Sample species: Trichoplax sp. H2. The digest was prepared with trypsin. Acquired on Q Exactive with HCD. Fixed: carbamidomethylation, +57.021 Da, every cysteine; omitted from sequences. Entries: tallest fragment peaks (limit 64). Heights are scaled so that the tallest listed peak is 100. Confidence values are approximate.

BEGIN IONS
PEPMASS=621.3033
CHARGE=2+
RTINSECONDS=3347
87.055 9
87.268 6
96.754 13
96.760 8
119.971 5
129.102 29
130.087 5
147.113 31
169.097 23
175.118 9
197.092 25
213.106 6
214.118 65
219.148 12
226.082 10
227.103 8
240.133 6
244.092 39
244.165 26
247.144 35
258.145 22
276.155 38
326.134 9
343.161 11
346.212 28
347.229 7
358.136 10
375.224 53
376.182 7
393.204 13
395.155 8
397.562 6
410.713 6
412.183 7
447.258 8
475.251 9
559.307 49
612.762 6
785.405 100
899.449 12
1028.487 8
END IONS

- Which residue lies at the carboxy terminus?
  Lysine (K).

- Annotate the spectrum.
  N immonium = 87.06; y1-H2O = 129.10; y1-NH3 = 130.09; y1 = 147.11; b2-NH3 = 197.09; b2 = 214.12; int(NE-H2O) = 226.08; int(PE) = 227.10; int(NE) = 244.09; b3-NH3 = 326.13; b3 = 343.16; y3 = 347.23; int(NEN) = 358.14; y7++ = 393.20; y5 = 559.31; y7 = 785.41; y8 = 899.45; y9 = 1028.49

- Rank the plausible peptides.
  VNENPEPDTVK
Confidence: secure

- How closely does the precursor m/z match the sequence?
  Calc. m/z 621.3040, error -1.2 ppm.

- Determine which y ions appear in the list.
  y1, y3, y5, y7, y8 and y9.